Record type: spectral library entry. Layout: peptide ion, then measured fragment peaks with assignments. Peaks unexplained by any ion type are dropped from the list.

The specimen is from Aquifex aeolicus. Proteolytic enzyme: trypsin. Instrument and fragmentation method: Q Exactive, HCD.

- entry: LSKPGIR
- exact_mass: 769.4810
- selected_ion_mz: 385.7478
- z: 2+
m/z	norm. int.	Ion
155.081	1	internal PG
171.112	1	internal GI
173.128	5	a2
175.119	8	y1
183.113	1	b2-H2O
198.124	4	internal SK-H2O
201.124	5	b2
216.134	22	internal SK
221.642	3	y4(2+)
268.165	2	internal PGI
271.176	4	y2-NH3
277.176	4	y5-NH3(2+)
285.690	10	y5(2+)
288.202	1	y2
311.207	2	b3-H2O
329.205	6	y6(2+)
345.223	6	y3
376.742	1	parent-H2O(2+)
424.264	1	y4-H2O
425.250	5	y4-NH3
442.277	100	y4
570.372	14	y5
639.395	2	y6-H2O
657.404	26	y6
Match confidence: 99%

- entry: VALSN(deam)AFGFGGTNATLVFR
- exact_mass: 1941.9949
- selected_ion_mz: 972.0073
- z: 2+
m/z	norm. int.	Ion
159.076	7	internal GT
171.113	28	b2
175.119	11	y1
183.113	3	internal LS-H2O
197.128	3	internal TL-H2O
201.123	6	internal LS
205.096	3	internal FG
215.138	5	internal TL
272.160	4	internal ALS
274.104	6	internal SN(deam)A
284.196	16	b3
322.187	18	y2
353.218	4	b4-H2O
371.229	8	b4
421.172	4	internal SN(deam)AF
421.256	8	y3
529.297	3	a6
534.341	7	y4
539.285	8	b6-H2O
557.292	7	b6
635.387	8	y5
693.865	5	y13(2+)
706.422	7	y6
743.366	3	b8-H2O
820.462	7	y7
830.409	6	y16(2+)
908.459	5	b9
921.518	7	y8
963.001	3	parent-H2O(2+)
963.488	5	parent-NH3(2+)
978.532	19	y9
1017.556	3	y10-H2O
1035.556	73	y10
1182.624	29	y11
1221.640	5	y12-H2O
1239.647	100	y12
1386.714	74	y13
1457.750	16	y14
1555.765	4	y15-NH3
1572.779	30	y15
1642.796	3	y16-NH3
1659.811	23	y16
Match confidence: 99%